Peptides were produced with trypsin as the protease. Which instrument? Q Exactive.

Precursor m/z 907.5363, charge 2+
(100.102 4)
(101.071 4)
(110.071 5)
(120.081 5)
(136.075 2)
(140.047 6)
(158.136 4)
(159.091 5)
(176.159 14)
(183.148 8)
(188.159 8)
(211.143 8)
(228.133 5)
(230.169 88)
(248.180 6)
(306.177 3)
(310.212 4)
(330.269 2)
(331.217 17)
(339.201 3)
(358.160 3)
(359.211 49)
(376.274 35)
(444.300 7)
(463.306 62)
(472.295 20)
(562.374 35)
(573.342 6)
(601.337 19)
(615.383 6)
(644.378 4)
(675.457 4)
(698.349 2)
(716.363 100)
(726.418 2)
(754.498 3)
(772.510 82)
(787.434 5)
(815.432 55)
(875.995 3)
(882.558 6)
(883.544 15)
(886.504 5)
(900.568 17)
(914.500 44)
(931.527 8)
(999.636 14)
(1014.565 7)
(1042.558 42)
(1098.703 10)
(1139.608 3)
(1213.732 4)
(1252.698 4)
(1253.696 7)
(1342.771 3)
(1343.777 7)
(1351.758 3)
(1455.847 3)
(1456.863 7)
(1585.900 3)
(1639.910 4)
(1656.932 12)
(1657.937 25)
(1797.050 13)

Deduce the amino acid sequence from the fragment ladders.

Charge 2+ and m/z 907.5363 put the neutral mass of the precursor at 1813.058 Da.

y ladder as read from the C-terminus, with water plus a proton (19.018) as the base:
y1 376.274: +357.256 = K(+229.16)
y2 463.306: +87.032 = S
y3 562.374: +99.068 = V
y4 675.457: +113.083 = L/I
y5 772.510: +97.053 = P
y6 900.568: +128.058 = Q
y7 999.636: +99.068 = V
y8 1098.703: +99.067 = V
y9 1213.732: +115.029 = D
y10 1342.771: +129.039 = E
y11 1455.847: +113.076 = L/I
From: last y ion; to: whole peptide (MH+); difference: 358.22 = E with the terminal +229.16

The b series goes from the N-terminus, and its starting value is a proton (1.007):
b1 359.211: +358.204 = E with the terminal +229.16
b2 472.295: +113.084 = L/I
b3 601.337: +129.042 = E
b4 716.363: +115.026 = D
b5 815.432: +99.069 = V
b6 914.500: +99.068 = V
b7 1042.558: +128.058 = Q
b8 1139.608: +97.050 = P
b9 1252.698: +113.090 = L/I
b10 1351.758: +99.060 = V
From the final b ion to the full peptide (MH+, water subtracted): 444.30 = a gap that could be K(+229.16) + S

matched_peptide = (+229.16)-ELEDVVQPIVSK(+229.16); calculated_mass = 1813.060 Da. The masses do not tell L from I, so that choice is not read from the ladders.

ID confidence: almost certain
What each peak is: b4 (716.363) | tag ion (230.169) | y5 (772.510) | y2 (463.306) | b5 (815.432) | b1 (359.211) | b6 (914.500) | b7 (1042.558) | y3 (562.374) | y1 (376.274) | b2 (472.295) | b3 (601.337) | y6 (900.568) | a1 (331.217) | y6-NH3 (883.544) | y7 (999.636) | y8 (1098.703) | int(PI-CO) (183.148) | int(PI) (211.143) | a2 (444.300) | a7 (1014.565) | a3 (573.342) | y6-H2O (882.558) | a5 (787.434) | a6 (886.504) | int(VQ) (228.133) | y9 (1213.732) | imm. Q (101.071) | y4 (675.457) | int(PIV) (310.212) | b9 (1252.698) | int(LED) (358.160) | int(QPI) (339.201) | y10 (1342.771) | y5-H2O (754.498) | b10 (1351.758) | b8 (1139.608) | y11 (1455.847) | b4-H2O (698.349)